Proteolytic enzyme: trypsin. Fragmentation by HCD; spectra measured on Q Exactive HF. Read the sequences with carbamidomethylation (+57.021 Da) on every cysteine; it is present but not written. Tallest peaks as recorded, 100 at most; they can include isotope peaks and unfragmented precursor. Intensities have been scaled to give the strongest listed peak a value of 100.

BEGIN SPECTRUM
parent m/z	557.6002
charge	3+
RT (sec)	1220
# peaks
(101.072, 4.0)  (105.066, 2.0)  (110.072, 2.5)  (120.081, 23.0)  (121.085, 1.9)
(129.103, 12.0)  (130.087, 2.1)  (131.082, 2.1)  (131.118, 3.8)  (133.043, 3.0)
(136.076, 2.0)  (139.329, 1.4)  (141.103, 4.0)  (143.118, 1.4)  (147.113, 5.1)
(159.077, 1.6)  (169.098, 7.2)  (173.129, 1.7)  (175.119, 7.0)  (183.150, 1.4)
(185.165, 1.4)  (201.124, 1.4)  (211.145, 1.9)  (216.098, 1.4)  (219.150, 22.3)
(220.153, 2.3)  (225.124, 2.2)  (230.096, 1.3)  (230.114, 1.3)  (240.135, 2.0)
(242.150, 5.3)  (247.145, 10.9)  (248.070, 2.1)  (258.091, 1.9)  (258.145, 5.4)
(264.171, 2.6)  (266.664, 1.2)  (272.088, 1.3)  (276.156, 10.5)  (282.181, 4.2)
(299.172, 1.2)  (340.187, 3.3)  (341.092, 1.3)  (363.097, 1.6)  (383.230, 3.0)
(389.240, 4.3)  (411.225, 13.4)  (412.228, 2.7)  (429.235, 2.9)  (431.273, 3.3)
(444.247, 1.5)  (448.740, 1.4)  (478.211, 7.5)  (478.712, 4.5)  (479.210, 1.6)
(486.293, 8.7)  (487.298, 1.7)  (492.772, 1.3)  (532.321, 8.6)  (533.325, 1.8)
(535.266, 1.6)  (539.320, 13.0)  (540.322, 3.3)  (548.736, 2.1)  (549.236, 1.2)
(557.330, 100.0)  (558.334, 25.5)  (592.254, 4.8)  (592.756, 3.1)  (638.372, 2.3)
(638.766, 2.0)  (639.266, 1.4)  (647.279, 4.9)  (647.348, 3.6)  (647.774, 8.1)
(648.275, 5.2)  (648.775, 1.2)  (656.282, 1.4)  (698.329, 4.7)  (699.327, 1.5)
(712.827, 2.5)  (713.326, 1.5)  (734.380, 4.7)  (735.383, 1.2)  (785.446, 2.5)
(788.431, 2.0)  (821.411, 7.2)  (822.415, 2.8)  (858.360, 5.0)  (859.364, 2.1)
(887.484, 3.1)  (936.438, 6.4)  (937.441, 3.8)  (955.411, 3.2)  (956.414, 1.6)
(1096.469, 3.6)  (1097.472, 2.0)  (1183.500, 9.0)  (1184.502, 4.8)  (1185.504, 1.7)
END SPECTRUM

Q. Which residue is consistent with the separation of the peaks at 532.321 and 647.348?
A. Taking the difference yields 115.027, in agreement with aspartate (D), residue mass 115.027.

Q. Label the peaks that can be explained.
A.
- imm(F), 120.081
- a2, 219.150
- b2, 247.145
- y11, 1183.500
- y5, 532.321
- y12-NH3++, 647.774
- y8, 821.411
- y1, 175.119
- y9, 936.438
- int(IQ), 242.150
- y12-NH3++ isotope, 648.275
- y12-H2O++, 647.279
- y11++, 592.254
- y11 isotope, 1184.502
- y7, 734.380
- imm(Q), 101.072
- y9 isotope, 937.441
- y6, 647.348
- y10, 1096.469
- y4, 431.273
- y11++ isotope, 592.756
- imm(C(cam)), 133.043
- y8 isotope, 822.415
- y13++, 712.827
- a2 isotope, 220.153
- int(TG-CO), 131.082
- int(SC), 248.070
- y10++, 548.736
- y10 isotope, 1097.472
- imm(F) isotope, 121.085
- y5 isotope, 533.325
- y11 2nd isotope, 1185.504
- int(SCD), 363.097
- int(TG), 159.077
- y13++ isotope, 713.326
- int(QS), 216.098
- y12++, 656.282
- int(TGA), 230.114
- y10++ isotope, 549.236
- y5++, 266.664
- y7 isotope, 735.383
- y12-NH3++ 2nd isotope, 648.775

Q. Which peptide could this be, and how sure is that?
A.
1) FVIQSCDSSDTGAKR (99%)

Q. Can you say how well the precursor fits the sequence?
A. Against the calculated m/z of 557.5983, the error is +3.5 ppm.